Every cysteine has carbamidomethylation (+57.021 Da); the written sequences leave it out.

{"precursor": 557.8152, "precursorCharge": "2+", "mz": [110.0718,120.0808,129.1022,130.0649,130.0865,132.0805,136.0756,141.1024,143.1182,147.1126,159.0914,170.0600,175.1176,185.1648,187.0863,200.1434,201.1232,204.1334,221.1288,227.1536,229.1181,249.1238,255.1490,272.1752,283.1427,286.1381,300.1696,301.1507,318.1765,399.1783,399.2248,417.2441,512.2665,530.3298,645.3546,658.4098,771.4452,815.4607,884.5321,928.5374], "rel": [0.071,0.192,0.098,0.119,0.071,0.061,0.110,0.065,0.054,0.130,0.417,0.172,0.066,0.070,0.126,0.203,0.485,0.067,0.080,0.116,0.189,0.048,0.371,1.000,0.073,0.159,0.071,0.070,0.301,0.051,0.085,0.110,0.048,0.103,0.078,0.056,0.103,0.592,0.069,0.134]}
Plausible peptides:
  WIGLDLVNGK (99%)
Modifications: none | Error: -2.1 ppm | Backbone bonds with an ion: 8 of 9 | Order not fixed by the main ion series: G3-L4
Ion assignments: 129.10 y1-H2O; 130.09 y1-NH3; 147.11 y1; 159.09 imm(W); 201.12 internal LD-CO; 204.13 y2; 229.12 internal LD; 272.18 a2; 286.14 internal GLD; 300.17 b2; 301.15 y3-NH3; 318.18 y3; 399.22 y8-H2O(2+); 417.24 y4; 530.33 y5; 645.35 y6; 815.46 y8; 928.54 y9

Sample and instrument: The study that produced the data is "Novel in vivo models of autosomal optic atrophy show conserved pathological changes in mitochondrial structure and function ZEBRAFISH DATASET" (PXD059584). Sample from Danio rerio. Recorded for this sample: material: larval heads. The sample was digested using trypsin. Spectrometer: Q Exactive. These are deconvoluted peaks, so an ion of higher charge, the precursor included, can appear at its 1+ m/z.